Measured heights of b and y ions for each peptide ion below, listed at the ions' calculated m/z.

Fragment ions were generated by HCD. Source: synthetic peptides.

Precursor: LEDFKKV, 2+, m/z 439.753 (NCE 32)
118.086 2800 (y1+)
243.134 5898 (b2+)
246.181 7998 (y2+)
261.176 600 (y4++)
318.689 700 (y5++)
358.161 2700 (b3+)
374.276 4299 (y3+)
383.211 1300 (y6++)
521.345 4199 (y4+)
636.372 10000 (y5+)
765.414 9399 (y6+)

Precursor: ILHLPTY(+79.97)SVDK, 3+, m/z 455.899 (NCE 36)
147.113 2100 (y1+)
227.175 300 (b2+)
262.140 4099 (y2+)
361.208 1000 (y3+)
364.234 10000 (b3+)
445.189 700 (y7++)
448.240 2000 (y4+)
477.318 1801 (b4+)
570.260 200 (y9++)
574.371 200 (b5+)
691.270 2100 (y5+)
792.318 1400 (y6+)
889.370 3799 (y7+)
1002.454 1200 (y8+)

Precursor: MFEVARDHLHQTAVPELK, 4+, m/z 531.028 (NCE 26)
147.113 417 (y1+)
243.650 208 (y4++)
260.197 1562 (y2+)
279.116 729 (b2+)
486.292 1250 (y4+)
489.238 312 (b12+++)
511.785 417 (y9++)
512.917 417 (b13+++)
538.962 312 (y14+++)
571.985 833 (y15+++)
585.361 312 (y5+)
614.999 6250 (y16+++)
618.801 312 (b10++)
636.857 312 (y11++)
656.398 417 (y6+)
664.022 10000 (y17+++)
682.830 312 (b11++)
757.445 521 (y7+)
768.872 833 (b13++)
818.407 625 (b14++)
866.933 312 (b15++)
885.504 312 (y8+)
931.454 104 (b16++)

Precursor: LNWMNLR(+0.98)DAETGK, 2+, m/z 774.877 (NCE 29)
147.113 900 (y1+)
204.134 2200 (y2+)
228.134 9502 (b2+)
305.182 4700 (y3+)
414.214 9302 (b3+)
434.225 2200 (y4+)
505.262 3501 (y5+)
545.254 1600 (b4+)
568.274 300 (y10++)
620.289 8501 (y6+)
659.297 1300 (b5+)
661.314 3301 (y11++)
718.335 300 (y12++)
772.381 1600 (b6+)
777.374 4099 (y7+)
890.458 4099 (y8+)
1004.501 10000 (y9+)
1044.493 300 (b8+)
1135.541 7402 (y10+)
1321.620 3301 (y11+)

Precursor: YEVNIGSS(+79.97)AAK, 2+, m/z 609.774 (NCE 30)
147.113 600 (y1+)
218.150 300 (y2+)
289.187 500 (y3+)
293.113 10000 (b2+)
392.182 1200 (b3+)
456.185 200 (y4+)
463.721 200 (y9++)
506.225 1000 (b4+)
600.239 3999 (y6+)
619.309 400 (b5+)
713.323 1400 (y7+)
827.366 2800 (y8+)
926.434 3000 (y9+)
1055.477 500 (y10+)

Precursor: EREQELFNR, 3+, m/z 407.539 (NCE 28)
175.119 1200 (y1+)
218.619 500 (y3++)
275.161 200 (y4++)
286.151 300 (b2+)
289.162 2300 (y2+)
336.651 300 (b5++)
415.194 300 (b3+)
436.230 10000 (y3+)
543.252 1700 (b4+)
549.314 3201 (y4+)
672.295 3999 (b5+)
678.357 600 (y5+)
785.379 500 (b6+)

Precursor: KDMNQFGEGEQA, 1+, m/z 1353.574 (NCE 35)
218.114 2371 (y2+)
244.129 2783 (b2+)
347.156 206 (y3+)
375.170 3506 (b3+)
404.178 515 (y4+)
489.213 4639 (b4+)
533.220 721 (y5+)
590.242 2268 (y6+)
617.271 6909 (b5+)
737.310 3711 (y7+)
764.340 10000 (b6+)
821.361 3506 (b7+)
865.369 928 (y8+)
950.404 6909 (b8+)
979.412 515 (y9+)
1007.425 2062 (b9+)
1136.468 5054 (b10+)
1264.526 2681 (b11+)

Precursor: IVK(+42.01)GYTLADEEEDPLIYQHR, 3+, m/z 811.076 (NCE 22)
175.119 200 (y1+)
213.160 1600 (b2+)
383.265 3201 (b3+)
440.236 200 (y3+)
440.287 100 (b4+)
463.764 2000 (y7++)
603.300 1100 (y4+)
704.398 200 (b6+)
714.841 500 (y11++)
716.384 500 (y5+)
772.355 600 (y12++)
807.873 1100 (y13++)
817.482 200 (b7+)
864.415 1100 (y14++)
914.939 2500 (y15++)
926.521 1500 (y7+)
996.471 1700 (y16++)
1003.546 200 (b9+)
1024.982 10000 (y17++)
1041.548 500 (y8+)
1110.034 8599 (y18++)
1159.569 400 (y19++)
1170.590 200 (y9+)
1505.701 500 (b13+)

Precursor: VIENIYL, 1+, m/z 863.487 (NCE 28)
213.160 3301 (b2+)
295.165 1500 (y2+)
342.202 2000 (b3+)
408.249 200 (y3+)
456.245 10000 (b4+)
522.292 200 (y4+)
569.329 6499 (b5+)
651.335 200 (y5+)
732.393 800 (b6+)

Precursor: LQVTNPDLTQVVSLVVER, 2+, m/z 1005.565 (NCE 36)
175.119 2100 (y1+)
242.150 10000 (b2+)
304.162 600 (y2+)
341.218 1500 (b3+)
403.230 1100 (y3+)
442.266 500 (b4+)
502.298 900 (y4+)
615.382 600 (y5+)
702.414 2200 (y6+)
768.389 100 (b7+)
801.483 2200 (y7+)
900.551 1600 (y8+)
1028.610 1801 (y9+)
1129.658 2500 (y10+)
1242.742 2600 (y11+)
1357.769 900 (y12+)
1454.821 6699 (y13+)
1568.864 1100 (y14+)
1669.912 1100 (y15+)
1768.980 300 (y16+)